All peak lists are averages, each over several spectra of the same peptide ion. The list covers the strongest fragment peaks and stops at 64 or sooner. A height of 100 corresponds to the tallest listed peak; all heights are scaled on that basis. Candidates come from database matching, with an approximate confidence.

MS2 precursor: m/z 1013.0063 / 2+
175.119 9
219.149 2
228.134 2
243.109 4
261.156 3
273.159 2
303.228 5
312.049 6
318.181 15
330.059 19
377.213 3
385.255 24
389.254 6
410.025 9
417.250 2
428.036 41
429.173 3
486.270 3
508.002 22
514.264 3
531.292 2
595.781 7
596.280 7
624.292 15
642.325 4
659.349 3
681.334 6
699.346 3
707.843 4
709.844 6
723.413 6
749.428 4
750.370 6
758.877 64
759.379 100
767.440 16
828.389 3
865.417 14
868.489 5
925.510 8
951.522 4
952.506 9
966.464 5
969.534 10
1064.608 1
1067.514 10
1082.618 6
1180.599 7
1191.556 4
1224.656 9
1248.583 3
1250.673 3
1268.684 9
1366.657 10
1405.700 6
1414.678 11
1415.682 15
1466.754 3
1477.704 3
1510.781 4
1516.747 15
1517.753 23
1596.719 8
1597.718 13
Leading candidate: LGFVNQGEITTPTTT(ph)PIR
Confidence: likely
Other possibilities: LGFVNQGEITTPTT(ph)TPIR (unlikely); LGFVNQGEITTPT(ph)TTPIR (unlikely)
The doubt is over which residue is modified.
Ion assignments (top candidate): y3 385.255; y7-H3PO4 767.440; b3 318.181; y7 865.417; y9-H3PO4 969.534; y9 1067.514; y12 1366.657; y12-H3PO4 1268.684; y1 175.119; y10 1180.599; y10-H3PO4 1082.618; a4 389.254; y8-H3PO4 868.489; y8 966.464; b6-NH3 642.325; y14-H3PO4 1510.781; b8-NH3 828.389; y13-NH3 1477.704; b7-NH3 699.346; b6 659.349; b5-NH3 514.264; int. NQGE 429.173; b4 417.250; b5 531.292

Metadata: The sample was obtained from Escherichia coli. Ion dissociation was performed by HCD.